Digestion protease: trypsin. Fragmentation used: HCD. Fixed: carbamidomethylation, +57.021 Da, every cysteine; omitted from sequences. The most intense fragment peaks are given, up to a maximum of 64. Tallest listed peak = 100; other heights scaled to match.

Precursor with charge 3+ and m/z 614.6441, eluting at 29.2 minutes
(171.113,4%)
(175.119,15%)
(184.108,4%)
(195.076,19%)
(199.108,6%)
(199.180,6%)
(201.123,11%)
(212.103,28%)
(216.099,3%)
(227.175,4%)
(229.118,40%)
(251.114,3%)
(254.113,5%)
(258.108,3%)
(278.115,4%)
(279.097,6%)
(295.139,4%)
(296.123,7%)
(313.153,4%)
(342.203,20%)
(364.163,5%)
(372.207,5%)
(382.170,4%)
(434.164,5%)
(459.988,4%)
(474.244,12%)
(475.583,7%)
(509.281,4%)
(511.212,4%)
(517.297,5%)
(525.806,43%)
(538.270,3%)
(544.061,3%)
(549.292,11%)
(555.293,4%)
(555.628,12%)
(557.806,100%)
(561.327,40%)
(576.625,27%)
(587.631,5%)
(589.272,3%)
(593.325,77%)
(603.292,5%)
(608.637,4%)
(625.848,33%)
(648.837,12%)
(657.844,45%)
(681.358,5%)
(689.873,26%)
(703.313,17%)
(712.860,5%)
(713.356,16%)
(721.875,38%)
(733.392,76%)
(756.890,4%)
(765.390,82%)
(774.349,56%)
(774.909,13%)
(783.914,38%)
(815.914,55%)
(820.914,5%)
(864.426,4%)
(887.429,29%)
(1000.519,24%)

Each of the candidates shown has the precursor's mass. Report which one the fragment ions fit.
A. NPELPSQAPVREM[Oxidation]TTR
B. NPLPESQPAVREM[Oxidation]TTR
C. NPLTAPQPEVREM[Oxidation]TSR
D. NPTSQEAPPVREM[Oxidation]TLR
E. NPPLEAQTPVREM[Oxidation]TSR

D.

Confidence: confident
Annotated peaks: y9++ (557.81), y13++ (765.39), y10++ (593.33), y13-CH4SO++ (733.39), y14++ (815.91), y11++ (657.84), y9-CH4SO++ (525.81), y10-CH4SO++ (561.33), y12++ (721.88), y14-CH4SO++ (783.91), y11-CH4SO++ (625.85), b2 (212.10), y15+++ (576.63), y12-CH4SO++ (689.87), y8-NH3 (1000.52), b2-NH3 (195.08), y12-NH3++ (713.36), y1 (175.12), y11-H2O++ (648.84), y9-NH3++ (549.29), b3-NH3 (296.12), int. PT (199.11), y12-H2O++ (712.86), b3 (313.15), b4-H2O (382.17), b3-H2O (295.14), a2 (184.11), y8++ (509.28), parent-H2O+++ (608.64), int. PT-CO (171.11), b5-NH3 (511.21), int. QE (258.11), int. SQ (216.10)